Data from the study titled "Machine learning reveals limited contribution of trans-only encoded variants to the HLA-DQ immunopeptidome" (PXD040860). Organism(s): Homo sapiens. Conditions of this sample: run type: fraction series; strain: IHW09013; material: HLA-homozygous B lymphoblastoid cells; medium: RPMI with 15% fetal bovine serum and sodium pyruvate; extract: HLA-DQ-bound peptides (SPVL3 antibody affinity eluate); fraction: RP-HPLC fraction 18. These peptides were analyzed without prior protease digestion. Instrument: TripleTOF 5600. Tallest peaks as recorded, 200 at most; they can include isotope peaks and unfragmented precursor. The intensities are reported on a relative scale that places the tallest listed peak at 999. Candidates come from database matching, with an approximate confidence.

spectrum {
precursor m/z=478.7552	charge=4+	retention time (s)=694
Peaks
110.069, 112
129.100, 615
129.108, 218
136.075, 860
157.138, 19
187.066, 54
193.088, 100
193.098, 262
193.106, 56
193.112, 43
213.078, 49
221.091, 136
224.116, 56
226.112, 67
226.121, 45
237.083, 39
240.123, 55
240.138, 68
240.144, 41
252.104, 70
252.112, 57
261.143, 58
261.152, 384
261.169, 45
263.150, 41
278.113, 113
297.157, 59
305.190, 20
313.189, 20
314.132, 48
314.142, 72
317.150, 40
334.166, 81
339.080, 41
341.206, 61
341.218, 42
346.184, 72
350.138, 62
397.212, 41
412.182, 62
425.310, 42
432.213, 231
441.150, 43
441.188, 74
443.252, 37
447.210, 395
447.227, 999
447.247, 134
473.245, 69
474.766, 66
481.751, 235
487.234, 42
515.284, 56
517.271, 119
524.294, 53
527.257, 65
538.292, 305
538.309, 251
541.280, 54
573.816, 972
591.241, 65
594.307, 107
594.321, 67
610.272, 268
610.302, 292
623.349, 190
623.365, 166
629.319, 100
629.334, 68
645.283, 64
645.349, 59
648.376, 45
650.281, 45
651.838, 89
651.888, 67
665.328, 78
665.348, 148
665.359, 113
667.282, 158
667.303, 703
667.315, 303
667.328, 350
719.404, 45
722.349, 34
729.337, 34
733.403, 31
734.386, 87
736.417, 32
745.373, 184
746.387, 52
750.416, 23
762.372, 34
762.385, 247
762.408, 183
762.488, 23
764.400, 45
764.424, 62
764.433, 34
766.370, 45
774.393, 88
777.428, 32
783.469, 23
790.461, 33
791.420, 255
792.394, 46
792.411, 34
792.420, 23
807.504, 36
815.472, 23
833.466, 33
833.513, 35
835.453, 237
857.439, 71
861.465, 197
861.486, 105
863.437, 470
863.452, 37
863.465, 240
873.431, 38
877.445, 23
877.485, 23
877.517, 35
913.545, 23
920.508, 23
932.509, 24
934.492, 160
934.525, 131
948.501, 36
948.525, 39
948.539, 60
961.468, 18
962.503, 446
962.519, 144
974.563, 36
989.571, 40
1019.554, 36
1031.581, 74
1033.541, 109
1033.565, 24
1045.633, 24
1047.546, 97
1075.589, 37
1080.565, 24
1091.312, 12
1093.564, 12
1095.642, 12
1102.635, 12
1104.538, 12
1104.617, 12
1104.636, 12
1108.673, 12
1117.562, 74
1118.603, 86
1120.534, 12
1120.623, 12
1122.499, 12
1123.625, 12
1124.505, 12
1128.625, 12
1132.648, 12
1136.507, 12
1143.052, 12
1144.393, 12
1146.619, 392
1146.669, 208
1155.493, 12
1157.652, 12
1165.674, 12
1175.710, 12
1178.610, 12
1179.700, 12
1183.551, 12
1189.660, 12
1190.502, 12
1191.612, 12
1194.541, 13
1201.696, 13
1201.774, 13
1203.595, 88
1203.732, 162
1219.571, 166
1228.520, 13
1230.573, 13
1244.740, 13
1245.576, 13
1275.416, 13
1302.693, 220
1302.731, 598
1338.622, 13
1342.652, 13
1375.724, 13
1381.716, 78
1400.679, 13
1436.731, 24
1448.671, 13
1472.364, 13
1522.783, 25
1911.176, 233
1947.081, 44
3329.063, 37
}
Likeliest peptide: TPDKVNHAVLAVGYGEKN (99%)
Modifications: none
Chemical formula: C84H134N24O27
Theoretical neutral mass: 1910.9850 Da
Observed mass: 1910.992 Da
Identified fragments: y2 = 261.15, y4 = 447.23, y4^2+ = 224.12, y5 = 610.27, y6 = 667.30, y6^2+ = 334.17, y7 = 766.37, y11 = 1120.62, y12^2+ = 629.33, y16^2+ = 857.44, b3 = 314.13, b5 = 541.28, b7 = 792.39, b8 = 863.44, b8^2+ = 432.21, b9 = 962.50, b9^2+ = 481.75, b10 = 1075.59, b10^2+ = 538.29, b11 = 1146.62, b11^2+ = 573.82, b12^2+ = 623.35, b13 = 1302.73, b13^2+ = 651.84, b14^2+ = 733.40, b15 = 1522.78, y6-17 = 650.28, y9-18 = 932.51, y10-18 = 1031.58, y15-17^2+ = 791.42, b7-18 = 774.39, b9-17^2+ = 473.25, b11-18 = 1128.63, a7 = 764.40, int(GY-28) = 193.10, int(GY) = 221.09, int(NH) = 252.10, int(GYG) = 278.11, int(LAVG) = 341.22, int(YGE) = 350.14, immonium H = 110.07, immonium Y = 136.08